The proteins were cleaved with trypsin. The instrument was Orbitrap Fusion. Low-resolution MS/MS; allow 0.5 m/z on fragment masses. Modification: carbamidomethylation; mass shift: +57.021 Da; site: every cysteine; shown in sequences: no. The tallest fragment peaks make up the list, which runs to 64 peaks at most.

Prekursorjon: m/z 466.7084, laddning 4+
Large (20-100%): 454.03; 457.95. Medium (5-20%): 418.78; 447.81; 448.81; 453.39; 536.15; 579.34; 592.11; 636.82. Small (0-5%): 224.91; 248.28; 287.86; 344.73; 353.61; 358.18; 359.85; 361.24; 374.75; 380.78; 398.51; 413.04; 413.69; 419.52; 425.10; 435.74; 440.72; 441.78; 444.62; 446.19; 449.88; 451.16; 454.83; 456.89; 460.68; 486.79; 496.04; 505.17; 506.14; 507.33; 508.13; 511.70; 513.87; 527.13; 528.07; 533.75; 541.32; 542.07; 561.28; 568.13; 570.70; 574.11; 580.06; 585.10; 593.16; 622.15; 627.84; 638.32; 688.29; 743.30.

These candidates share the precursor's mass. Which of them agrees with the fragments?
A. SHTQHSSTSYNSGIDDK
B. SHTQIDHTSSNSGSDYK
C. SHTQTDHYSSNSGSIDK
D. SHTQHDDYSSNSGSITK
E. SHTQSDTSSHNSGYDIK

D = SHTQHDDYSSNSGSITK. Matching b and y ions: 6 for A, 8 for B, 9 for C, 15 for D and 9 for E.

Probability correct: 0.99
Matched peaks:
b11-H2O^3: 418.78
b12-H2O^3 or y4: 447.81
b4: 454.03
b4 isotope: 454.83
y5: 505.17
y5 isotope: 506.14
b9^2: 536.15
y6: 592.11
y6 isotope: 593.16